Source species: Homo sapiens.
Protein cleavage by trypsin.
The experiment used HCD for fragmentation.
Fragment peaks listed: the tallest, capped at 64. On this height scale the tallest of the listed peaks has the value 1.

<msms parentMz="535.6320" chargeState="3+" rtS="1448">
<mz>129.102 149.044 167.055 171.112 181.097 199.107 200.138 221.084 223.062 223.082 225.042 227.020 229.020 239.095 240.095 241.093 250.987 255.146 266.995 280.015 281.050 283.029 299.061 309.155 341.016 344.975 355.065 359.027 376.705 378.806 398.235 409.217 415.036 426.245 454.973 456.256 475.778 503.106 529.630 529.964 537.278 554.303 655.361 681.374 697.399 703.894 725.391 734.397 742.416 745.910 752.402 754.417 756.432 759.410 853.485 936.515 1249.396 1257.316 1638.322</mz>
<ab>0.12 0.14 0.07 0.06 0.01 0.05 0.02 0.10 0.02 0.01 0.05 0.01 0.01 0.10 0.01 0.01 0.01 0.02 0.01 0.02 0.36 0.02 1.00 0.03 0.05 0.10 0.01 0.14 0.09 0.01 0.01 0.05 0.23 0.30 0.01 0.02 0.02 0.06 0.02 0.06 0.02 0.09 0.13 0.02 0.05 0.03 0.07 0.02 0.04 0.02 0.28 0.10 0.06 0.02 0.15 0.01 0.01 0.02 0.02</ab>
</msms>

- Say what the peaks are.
  171.11 a2
181.10 b2-H2O
199.11 b2
255.15 y2-NH3
376.71 y7²⁺
409.22 y4-NH3
426.25 y4
456.26 b4
475.78 b9²⁺
529.63 prec-H2O³⁺
537.28 y5-NH3
554.30 y5
697.40 a7
703.89 y13²⁺
725.39 b7
734.40 y7-H2O
745.91 y14-NH3²⁺
752.40 y7
754.42 y14²⁺
853.49 b8

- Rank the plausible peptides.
  PTTRPTAKPTQPGPR (0.99)

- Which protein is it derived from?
  Fibroblast growth factor-binding protein 2 (FGFBP2, Q9BYJ0), residues 177 to 191.